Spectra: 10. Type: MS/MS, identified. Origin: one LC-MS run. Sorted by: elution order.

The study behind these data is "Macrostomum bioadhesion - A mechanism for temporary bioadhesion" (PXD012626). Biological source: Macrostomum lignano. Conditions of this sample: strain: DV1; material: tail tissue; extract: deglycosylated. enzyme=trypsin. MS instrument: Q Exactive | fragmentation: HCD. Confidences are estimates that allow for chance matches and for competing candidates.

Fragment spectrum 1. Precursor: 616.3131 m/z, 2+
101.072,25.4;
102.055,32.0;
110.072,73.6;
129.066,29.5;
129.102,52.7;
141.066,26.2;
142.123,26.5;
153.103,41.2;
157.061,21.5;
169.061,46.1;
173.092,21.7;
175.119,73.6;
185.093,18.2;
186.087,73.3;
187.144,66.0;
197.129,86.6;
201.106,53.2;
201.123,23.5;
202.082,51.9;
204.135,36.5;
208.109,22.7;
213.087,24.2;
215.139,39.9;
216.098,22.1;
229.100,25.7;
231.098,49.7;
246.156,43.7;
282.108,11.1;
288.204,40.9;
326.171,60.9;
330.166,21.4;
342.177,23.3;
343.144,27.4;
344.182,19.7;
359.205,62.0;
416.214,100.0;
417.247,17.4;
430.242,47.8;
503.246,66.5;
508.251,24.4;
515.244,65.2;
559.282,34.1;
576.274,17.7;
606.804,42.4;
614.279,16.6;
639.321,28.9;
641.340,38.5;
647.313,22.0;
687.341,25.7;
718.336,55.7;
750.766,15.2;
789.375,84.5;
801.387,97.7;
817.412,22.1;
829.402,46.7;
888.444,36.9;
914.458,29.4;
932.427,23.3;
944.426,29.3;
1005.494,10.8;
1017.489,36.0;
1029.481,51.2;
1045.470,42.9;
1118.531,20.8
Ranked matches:
* ITEVASQSPDGK [very strong]
Theoretical neutral mass: 1230.6092 Da | Backbone bonds with an ion: 8 of 11 | Measured neutral mass: 1230.612 Da
Peak assignments: imm(Q) = 101.072, imm(E) = 102.055, y1-H2O = 129.102, a2 = 187.144, b2-H2O = 197.129, y2 = 204.135, b2 = 215.139, b3-H2O = 326.171, int TEV = 330.166, b3 = 344.182, y4 = 416.214, y5 = 503.246, y6-NH3 = 614.279, y7 = 718.336, y8 = 789.375, y9 = 888.444, y10 = 1017.489, y11 = 1118.531

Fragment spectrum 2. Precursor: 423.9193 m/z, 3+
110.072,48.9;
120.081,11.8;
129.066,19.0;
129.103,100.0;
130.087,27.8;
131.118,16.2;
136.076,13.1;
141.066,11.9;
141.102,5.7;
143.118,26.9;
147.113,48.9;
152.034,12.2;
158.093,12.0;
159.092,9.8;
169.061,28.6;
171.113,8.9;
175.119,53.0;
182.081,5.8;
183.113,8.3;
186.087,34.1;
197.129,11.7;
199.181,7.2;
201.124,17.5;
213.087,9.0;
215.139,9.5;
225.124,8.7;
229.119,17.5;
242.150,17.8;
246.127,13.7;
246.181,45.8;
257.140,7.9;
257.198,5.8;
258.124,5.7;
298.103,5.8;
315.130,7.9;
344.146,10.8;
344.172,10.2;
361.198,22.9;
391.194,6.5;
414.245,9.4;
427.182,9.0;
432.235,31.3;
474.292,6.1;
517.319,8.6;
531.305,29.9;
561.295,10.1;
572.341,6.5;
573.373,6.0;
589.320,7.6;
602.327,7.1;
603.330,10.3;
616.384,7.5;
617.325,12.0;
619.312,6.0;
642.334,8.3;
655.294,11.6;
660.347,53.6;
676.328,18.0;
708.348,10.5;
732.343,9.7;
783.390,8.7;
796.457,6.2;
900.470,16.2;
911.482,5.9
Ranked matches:
* LKKPDVDIDVK [strong]
Theoretical neutral mass: 1268.7340 Da | Backbone bonds with an ion: 5 of 10 | Measured neutral mass: 1268.736 Da
Peak assignments: y1-H2O = 129.103, y1-NH3 = 130.087, y1 = 147.113, y2 = 246.181, y4 = 474.292, y5 = 589.320, b7 = 796.457, y8 = 900.470

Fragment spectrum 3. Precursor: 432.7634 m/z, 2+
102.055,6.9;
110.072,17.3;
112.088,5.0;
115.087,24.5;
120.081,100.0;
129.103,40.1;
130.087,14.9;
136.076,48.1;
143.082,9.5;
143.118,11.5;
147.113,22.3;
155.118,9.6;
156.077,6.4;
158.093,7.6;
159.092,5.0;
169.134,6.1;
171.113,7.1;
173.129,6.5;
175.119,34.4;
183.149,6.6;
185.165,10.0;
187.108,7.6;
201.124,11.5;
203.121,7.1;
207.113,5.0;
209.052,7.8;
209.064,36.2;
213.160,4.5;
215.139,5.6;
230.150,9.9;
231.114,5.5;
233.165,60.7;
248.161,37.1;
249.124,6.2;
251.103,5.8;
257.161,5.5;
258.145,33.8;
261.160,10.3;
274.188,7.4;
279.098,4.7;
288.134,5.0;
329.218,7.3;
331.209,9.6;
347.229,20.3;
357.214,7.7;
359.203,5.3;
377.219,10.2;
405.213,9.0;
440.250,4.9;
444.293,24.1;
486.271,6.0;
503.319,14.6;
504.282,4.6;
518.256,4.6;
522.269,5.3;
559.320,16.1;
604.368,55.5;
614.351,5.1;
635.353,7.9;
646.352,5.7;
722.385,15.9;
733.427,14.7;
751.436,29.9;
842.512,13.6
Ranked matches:
* IFTGVVTK [very strong]
Theoretical neutral mass: 863.5117 Da | Backbone bonds with an ion: 6 of 7 | Measured neutral mass: 863.512 Da
Peak assignments: imm(F) = 120.081, y1-H2O = 129.103, y1-NH3 = 130.087, y1 = 147.113, int VT-CO = 173.129, int VT = 201.124, y4-NH3++ = 215.139, y2-H2O = 230.150, int FT-H2O = 231.114, a2 = 233.165, y2 = 248.161, int FT = 249.124, int TGV = 258.145, b2 = 261.160, y3-H2O = 329.218, y3 = 347.229, int TGVV = 357.214, int FTGV = 405.213, y5 = 503.319, y6 = 604.368, y7-H2O = 733.427, y7 = 751.436

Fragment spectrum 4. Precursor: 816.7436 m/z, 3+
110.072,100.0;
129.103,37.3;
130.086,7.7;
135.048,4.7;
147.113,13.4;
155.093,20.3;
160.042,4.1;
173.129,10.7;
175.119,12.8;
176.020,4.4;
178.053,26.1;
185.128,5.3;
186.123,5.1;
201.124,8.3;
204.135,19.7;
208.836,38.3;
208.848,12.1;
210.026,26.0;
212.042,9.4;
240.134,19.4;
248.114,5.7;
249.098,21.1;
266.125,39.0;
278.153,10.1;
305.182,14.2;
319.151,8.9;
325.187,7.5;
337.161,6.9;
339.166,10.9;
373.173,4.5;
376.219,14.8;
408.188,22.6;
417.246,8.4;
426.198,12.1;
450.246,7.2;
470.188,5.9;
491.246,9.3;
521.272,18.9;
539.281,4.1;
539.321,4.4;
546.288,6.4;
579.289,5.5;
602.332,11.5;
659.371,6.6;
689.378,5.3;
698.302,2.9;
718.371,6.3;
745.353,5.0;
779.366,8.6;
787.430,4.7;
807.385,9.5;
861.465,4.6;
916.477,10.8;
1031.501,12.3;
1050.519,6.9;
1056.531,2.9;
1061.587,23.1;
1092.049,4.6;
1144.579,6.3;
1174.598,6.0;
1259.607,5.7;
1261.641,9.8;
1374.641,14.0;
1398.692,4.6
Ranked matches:
* HQAIEAEVTAHSNTLQNLDATGK [very strong]
Theoretical neutral mass: 2447.2041 Da | Backbone bonds with an ion: 15 of 22 | Measured neutral mass: 2447.209 Da
Peak assignments: imm(H) = 110.072, y1-H2O = 129.103, y1-NH3 = 130.086, y1 = 147.113, int VT-CO = 173.129, int AI = 185.128, y2-H2O = 186.123, int VT = 201.124, y2 = 204.135, b2-H2O = 248.114, b2-NH3 = 249.098, b2 = 266.125, y3 = 305.182, b3-H2O = 319.151, b3 = 337.161, y4 = 376.219, b4 = 450.246, y5 = 491.246, b5 = 579.289, y7 = 718.371, b14++ = 745.353, b7 = 779.366, b10 = 1050.519, y20++ = 1056.531, y21++ = 1092.049, y11 = 1174.598, y12 = 1261.641, y13 = 1398.692

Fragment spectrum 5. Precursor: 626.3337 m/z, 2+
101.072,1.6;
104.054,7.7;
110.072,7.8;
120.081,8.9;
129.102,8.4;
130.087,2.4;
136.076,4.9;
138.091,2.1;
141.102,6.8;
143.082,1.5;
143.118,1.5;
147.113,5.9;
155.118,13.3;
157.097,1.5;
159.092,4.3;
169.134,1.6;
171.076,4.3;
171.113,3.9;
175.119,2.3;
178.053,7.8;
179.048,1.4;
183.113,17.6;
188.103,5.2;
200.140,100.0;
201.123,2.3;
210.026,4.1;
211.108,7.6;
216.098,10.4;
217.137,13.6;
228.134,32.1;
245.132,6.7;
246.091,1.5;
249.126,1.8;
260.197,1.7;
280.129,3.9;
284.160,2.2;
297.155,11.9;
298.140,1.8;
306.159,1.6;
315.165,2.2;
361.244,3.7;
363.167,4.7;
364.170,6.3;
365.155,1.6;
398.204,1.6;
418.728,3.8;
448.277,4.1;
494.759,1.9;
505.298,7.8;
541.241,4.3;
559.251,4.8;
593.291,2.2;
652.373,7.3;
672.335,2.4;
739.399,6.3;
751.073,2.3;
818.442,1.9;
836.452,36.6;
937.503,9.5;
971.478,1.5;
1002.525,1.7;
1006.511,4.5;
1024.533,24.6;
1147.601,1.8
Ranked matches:
* NLSTPSFGSTLK [very strong]
Theoretical neutral mass: 1250.6507 Da | Backbone bonds with an ion: 10 of 11 | Measured neutral mass: 1250.653 Da
Peak assignments: imm(F) = 120.081, y1-H2O = 129.102, y1-NH3 = 130.087, y1 = 147.113, int LS-H2O = 183.113, a2 = 200.140, int LS = 201.123, b2-NH3 = 211.108, b2 = 228.134, y2 = 260.197, b3-H2O = 297.155, b3-NH3 = 298.140, b3 = 315.165, y3 = 361.244, b4-H2O = 398.204, y8++ = 418.728, y4 = 448.277, y5 = 505.298, y6 = 652.373, y7 = 739.399, y8-H2O = 818.442, y8 = 836.452, y9 = 937.503, y10 = 1024.533

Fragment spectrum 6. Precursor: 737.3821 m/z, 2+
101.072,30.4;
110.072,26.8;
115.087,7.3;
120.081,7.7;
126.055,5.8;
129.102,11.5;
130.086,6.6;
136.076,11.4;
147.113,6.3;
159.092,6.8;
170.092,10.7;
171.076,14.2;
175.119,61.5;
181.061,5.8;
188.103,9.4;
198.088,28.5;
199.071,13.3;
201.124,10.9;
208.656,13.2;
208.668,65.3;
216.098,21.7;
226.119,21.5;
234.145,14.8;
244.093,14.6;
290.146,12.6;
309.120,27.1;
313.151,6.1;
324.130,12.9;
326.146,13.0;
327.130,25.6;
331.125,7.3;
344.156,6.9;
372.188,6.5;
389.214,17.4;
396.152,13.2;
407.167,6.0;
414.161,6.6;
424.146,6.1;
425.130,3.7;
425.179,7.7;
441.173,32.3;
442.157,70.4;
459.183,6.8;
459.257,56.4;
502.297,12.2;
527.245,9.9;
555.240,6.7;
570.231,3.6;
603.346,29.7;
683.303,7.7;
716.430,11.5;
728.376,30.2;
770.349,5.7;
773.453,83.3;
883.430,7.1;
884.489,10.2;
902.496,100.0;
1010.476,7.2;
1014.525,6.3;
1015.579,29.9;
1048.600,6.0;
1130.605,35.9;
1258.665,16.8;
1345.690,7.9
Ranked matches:
* QSQDIEGLTIVDR [very strong]
Theoretical neutral mass: 1472.7471 Da | Backbone bonds with an ion: 12 of 12 | Measured neutral mass: 1472.750 Da
Peak assignments: a1 = 101.072, y1 = 175.119, a2 = 188.103, b2-H2O = 198.088, b2-NH3 = 199.071, b2 = 216.098, int QD = 244.093, y2 = 290.146, b3-H2O = 326.146, b3-NH3 = 327.130, int SQD = 331.125, b3 = 344.156, y3-NH3 = 372.188, y3 = 389.214, b4-H2O = 441.173, b4-NH3 = 442.157, b4 = 459.183, y4 = 502.297, b5-NH3 = 555.240, y5 = 603.346, b6-H2O = 683.303, y6 = 716.430, prec-H2O++ = 728.376, y7 = 773.453, y8-H2O = 884.489, y8 = 902.496, y9 = 1015.579, y10 = 1130.605, y11 = 1258.665, y12 = 1345.690

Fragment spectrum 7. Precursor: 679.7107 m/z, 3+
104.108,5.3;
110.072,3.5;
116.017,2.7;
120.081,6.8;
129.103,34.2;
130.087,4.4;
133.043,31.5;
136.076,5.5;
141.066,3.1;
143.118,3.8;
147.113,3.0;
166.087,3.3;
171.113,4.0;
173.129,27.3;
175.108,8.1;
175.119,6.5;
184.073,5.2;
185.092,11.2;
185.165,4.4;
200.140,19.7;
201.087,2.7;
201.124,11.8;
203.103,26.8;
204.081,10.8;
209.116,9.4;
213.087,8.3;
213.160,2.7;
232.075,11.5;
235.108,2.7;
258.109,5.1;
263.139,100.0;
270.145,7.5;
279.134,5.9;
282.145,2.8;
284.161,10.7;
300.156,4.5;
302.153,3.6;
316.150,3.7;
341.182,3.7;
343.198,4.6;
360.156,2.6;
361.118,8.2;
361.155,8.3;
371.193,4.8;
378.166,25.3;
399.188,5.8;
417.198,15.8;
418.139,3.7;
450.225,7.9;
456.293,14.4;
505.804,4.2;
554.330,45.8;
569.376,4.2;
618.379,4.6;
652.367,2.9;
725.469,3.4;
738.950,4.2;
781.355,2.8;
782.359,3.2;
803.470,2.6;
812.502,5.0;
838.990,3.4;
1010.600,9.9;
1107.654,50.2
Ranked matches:
* SLC(cam)AEGIAKPPTSGVIPIAR [very strong]
Theoretical neutral mass: 2036.1088 Da | Backbone bonds with an ion: 12 of 19 | Measured neutral mass: 2036.110 Da
Peak assignments: imm(C(cam)) = 133.043, a2 = 173.129, y1 = 175.119, b2 = 201.124, int AEG = 258.109, int EGI-H2O = 282.145, int EGI = 300.156, int C(cam)AE = 361.118, b3 = 361.155, int AEGI = 371.193, int C(cam)AEG = 418.139, y4 = 456.293, y10++ = 505.804, y11++ = 554.330, y5 = 569.376, y12++ = 618.379, y7 = 725.469, y15++ = 738.950, y16++ = 803.470, y8 = 812.502, y17++ = 838.990, y10 = 1010.600, y11 = 1107.654

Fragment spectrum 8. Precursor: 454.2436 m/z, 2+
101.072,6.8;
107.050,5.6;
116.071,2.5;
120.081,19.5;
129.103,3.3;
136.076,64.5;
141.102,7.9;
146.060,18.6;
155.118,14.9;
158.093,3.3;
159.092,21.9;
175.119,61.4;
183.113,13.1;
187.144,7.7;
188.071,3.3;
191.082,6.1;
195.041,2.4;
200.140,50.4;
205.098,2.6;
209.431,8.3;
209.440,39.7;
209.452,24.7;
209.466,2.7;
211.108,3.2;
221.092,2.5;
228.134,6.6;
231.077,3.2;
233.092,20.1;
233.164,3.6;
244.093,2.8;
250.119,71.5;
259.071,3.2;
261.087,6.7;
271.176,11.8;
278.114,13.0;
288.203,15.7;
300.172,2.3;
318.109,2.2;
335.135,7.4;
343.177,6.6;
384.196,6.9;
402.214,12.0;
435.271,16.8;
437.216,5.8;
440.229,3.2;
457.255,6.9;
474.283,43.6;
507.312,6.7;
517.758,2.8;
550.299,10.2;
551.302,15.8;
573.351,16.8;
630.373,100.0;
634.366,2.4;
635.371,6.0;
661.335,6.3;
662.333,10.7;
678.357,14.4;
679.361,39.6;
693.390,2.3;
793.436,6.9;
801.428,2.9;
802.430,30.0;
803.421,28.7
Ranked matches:
* NYGVWLR [very strong]
Theoretical neutral mass: 906.4712 Da | Backbone bonds with an ion: 6 of 6 | Measured neutral mass: 906.473 Da
Peak assignments: imm(Y) = 136.076, y1-NH3 = 158.093, imm(W) = 159.092, y1 = 175.119, int YG = 221.092, a2 = 250.119, b2-NH3 = 261.087, y2-NH3 = 271.176, b2 = 278.114, y2 = 288.203, int WL = 300.172, b3-NH3 = 318.109, b3 = 335.135, int GVW = 343.177, y3-NH3 = 457.255, y3 = 474.283, y4 = 573.351, y5 = 630.373, y6 = 793.436

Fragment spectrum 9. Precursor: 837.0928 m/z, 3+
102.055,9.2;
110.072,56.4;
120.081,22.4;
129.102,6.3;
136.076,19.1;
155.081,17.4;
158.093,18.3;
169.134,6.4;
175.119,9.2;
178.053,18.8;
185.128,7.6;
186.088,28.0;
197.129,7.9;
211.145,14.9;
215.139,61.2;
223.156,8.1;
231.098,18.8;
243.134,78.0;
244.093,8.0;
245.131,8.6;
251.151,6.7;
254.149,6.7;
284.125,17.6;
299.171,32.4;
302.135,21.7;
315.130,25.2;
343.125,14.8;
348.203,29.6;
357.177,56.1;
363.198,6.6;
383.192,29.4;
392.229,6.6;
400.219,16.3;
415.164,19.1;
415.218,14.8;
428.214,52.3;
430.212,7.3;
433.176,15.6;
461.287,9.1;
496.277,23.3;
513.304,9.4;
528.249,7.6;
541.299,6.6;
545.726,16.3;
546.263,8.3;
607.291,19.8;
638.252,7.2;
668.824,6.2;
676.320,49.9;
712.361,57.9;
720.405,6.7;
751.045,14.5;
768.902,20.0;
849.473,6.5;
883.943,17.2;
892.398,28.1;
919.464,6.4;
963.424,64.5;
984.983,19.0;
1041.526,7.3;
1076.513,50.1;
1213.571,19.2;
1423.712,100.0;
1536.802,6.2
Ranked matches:
* LENALMATEIPLHIATDNLNC(cam)R [very strong]
Theoretical neutral mass: 2508.2465 Da | Backbone bonds with an ion: 14 of 21 | Measured neutral mass: 2508.257 Da
Peak assignments: imm(E) = 102.055, imm(H) = 110.072, y1-NH3 = 158.093, y1 = 175.119, int AL = 185.128, int NA = 186.088, int IP = 211.145, a2 = 215.139, int LH-CO = 223.156, int TE = 231.098, b2 = 243.134, int EN = 244.093, int LM = 245.131, int LH = 251.151, int ATE-H2O = 284.125, int NAL = 299.171, int ATE = 302.135, int ENA = 315.130, int PLH = 348.203, b3 = 357.177, a4 = 400.219, int ATEI = 415.218, b4 = 428.214, int NALM = 430.212, int MATE = 433.176, int IPLH = 461.287, a5 = 513.304, b5 = 541.299, y10++ = 607.291, y5 = 676.320, y12++ = 712.361, y13++ = 768.902, y15++ = 883.943, y7 = 892.398, y16++ = 919.464, y8 = 963.424, y17++ = 984.983, y18++ = 1041.526, y9 = 1076.513, y10 = 1213.571, y12 = 1423.712, y13 = 1536.802

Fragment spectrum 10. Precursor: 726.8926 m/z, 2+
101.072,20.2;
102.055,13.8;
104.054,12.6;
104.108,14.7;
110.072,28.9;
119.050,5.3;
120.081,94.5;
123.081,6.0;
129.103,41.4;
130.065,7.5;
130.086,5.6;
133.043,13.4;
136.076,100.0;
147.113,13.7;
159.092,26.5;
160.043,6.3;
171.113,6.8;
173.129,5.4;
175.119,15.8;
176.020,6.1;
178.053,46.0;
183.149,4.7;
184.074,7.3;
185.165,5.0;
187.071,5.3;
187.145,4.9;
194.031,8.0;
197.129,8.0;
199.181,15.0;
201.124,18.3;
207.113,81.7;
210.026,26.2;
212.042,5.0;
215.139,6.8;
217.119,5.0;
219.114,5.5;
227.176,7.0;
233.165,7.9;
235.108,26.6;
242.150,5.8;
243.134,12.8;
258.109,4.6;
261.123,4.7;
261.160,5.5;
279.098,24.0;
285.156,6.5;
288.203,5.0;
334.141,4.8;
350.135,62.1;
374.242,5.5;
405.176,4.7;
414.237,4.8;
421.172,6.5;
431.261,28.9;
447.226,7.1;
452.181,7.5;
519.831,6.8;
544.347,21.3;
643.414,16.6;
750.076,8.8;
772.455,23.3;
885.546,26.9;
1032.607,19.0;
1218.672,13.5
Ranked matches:
* AYDAFIEVLGNLK [very strong]
Theoretical neutral mass: 1451.7660 Da | Backbone bonds with an ion: 10 of 12 | Measured neutral mass: 1451.771 Da
Peak assignments: imm(E) = 102.055, imm(F) = 120.081, y1-H2O = 129.103, y1-NH3 = 130.086, imm(Y) = 136.076, y1 = 147.113, int LG = 171.113, int DA = 187.071, a2 = 207.113, int IE-CO = 215.139, int AF = 219.114, int FI-CO = 233.165, b2 = 235.108, int IE = 243.134, int FI = 261.160, int YD = 279.098, int LGN = 285.156, int DAF = 334.141, b3 = 350.135, y3 = 374.242, y4-NH3 = 414.237, b4 = 421.172, y4 = 431.261, int DAFI = 447.226, y5 = 544.347, y6 = 643.414, y7 = 772.455, y8 = 885.546, y9 = 1032.607, y11 = 1218.672